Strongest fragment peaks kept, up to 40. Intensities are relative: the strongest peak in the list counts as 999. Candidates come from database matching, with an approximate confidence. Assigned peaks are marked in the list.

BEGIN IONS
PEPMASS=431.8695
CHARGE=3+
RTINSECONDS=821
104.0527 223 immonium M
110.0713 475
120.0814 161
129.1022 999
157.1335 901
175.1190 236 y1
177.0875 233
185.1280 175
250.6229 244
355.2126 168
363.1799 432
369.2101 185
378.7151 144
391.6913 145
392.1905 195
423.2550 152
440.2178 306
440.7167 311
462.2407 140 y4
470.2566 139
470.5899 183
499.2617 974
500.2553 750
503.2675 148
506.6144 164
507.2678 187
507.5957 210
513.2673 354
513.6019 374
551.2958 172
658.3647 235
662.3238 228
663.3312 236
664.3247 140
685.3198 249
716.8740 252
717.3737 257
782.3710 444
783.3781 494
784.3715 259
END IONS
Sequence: KAEGEGMEMVGR
Conf.: about even
Neutral mass: 1292.587 Da

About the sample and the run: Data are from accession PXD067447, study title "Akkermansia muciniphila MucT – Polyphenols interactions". The material is from Akkermansia muciniphila ATCC BAA-835. Recorded for this sample: strain: MucT (ATCC BAA-835); material: cells; medium: basal medium; treatment: vehicle control; time: 12 h. The protease here was trypsin. Mass spectrometer Orbitrap Exploris 480, fragmentation HCD.